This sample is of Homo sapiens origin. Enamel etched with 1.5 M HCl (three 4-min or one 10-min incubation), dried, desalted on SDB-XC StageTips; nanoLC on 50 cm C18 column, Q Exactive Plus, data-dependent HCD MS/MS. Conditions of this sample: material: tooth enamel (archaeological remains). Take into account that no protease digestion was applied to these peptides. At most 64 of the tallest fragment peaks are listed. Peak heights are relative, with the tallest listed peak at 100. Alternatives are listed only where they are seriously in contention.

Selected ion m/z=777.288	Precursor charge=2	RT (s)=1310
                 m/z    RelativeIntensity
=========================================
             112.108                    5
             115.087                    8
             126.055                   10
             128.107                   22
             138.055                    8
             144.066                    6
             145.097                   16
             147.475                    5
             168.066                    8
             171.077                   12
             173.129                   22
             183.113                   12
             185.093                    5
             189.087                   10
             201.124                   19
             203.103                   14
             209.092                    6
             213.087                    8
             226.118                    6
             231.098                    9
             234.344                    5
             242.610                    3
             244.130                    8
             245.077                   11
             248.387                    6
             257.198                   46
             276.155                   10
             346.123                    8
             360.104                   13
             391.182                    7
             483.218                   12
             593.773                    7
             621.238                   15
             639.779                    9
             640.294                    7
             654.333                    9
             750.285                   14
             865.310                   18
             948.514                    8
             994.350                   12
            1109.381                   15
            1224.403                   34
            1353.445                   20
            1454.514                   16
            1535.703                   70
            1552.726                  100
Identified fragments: 276.155 [y2 +KE], 391.182 [y3 +D], 621.238 [y5 +DD], 750.285 [y6 +E], 865.310 [y7 +D], 994.350 [y8 +E], 1109.381 [y9 +D], 1224.403 [y10 +D], 1353.445 [y11 +E], 1454.514 [y12 +T], 201.124 [b2 +VT], 183.113 [b2-H2O], 173.129 [a2], 346.123 [internal TED], 360.104 [internal EDD]
Hits:
* VTEDDEDEDDDKE, 99%
Modifications: none
Molecular formula: C59H88N14O35
Monoisotopic mass: 1552.5537 Da
Matched intensity: 34%
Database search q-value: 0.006
Protein: Testican-1 (SPOCK1, Q08629)
Residues: 420-432
Organism: Homo sapiens
Neutral mass: 1552.561 Da